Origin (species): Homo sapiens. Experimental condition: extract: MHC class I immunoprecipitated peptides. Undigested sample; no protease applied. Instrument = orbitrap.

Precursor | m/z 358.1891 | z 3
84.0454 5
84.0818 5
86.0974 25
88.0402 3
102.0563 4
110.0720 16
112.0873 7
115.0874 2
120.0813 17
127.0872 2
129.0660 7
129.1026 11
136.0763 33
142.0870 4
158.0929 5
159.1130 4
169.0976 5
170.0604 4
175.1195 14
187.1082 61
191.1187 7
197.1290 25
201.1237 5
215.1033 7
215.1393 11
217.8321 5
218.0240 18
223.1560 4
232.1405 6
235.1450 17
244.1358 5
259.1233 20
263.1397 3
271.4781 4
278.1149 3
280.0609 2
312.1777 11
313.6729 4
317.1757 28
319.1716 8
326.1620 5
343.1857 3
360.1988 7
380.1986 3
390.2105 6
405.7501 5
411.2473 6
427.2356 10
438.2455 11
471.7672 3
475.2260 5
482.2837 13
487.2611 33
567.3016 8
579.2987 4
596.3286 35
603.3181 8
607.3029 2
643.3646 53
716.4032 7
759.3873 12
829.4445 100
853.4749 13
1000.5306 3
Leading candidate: DVVYNAVHR
Probability: 99%
Mods: none
Formula: C47H73N15O14
Monoisotopic mass: 1071.5461 Da
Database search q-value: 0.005
From protein: Trafficking protein particle complex subunit 11 (TRAPPC11, Q7Z392)
Protein positions: 26-34
Protein's organism: Homo sapiens
Measured neutral mass: 1071.545 Da
Order not fixed by the main ion series: D1-V2
Explained peaks:
84.0454 5 unassigned
84.0818 5 unassigned
86.0974 25 unassigned
88.0402 3 a_1
102.0563 4 unassigned
110.0720 16 imm. H
112.0873 7 imm. R-NH3
115.0874 2 unassigned
120.0813 17 unassigned
127.0872 2 unassigned
129.0660 7 unassigned
129.1026 11 unassigned
136.0763 33 imm. Y
142.0870 4 unassigned
158.0929 5 y_1-NH3
159.1130 4 unassigned
169.0976 5 unassigned
170.0604 4 unassigned
175.1195 14 y_1
187.1082 61 a_2
191.1187 7 unassigned
197.1290 25 unassigned
201.1237 5 unassigned
215.1033 7 b_2
215.1393 11 unassigned
217.8321 5 unassigned
218.0240 18 unassigned
223.1560 4 unassigned
232.1405 6 unassigned
235.1450 17 unassigned
244.1358 5 unassigned
259.1233 20 unassigned
263.1397 3 unassigned
271.4781 4 unassigned
278.1149 3 unassigned
280.0609 2 unassigned
312.1777 11 y_2
313.6729 4 unassigned
317.1757 28 unassigned
319.1716 8 unassigned
326.1620 5 unassigned
343.1857 3 unassigned
360.1988 7 unassigned
380.1986 3 y_6++
390.2105 6 unassigned
405.7501 5 unassigned
411.2473 6 y_3
427.2356 10 unassigned
438.2455 11 unassigned
471.7672 3 unassigned
475.2260 5 unassigned
482.2837 13 y_4
487.2611 33 unassigned
567.3016 8 unassigned
579.2987 4 y_5-NH3
596.3286 35 y_5
603.3181 8 unassigned
607.3029 2 unassigned
643.3646 53 unassigned
716.4032 7 unassigned
759.3873 12 y_6
829.4445 100 unassigned
853.4749 13 unassigned
1000.5306 3 unassigned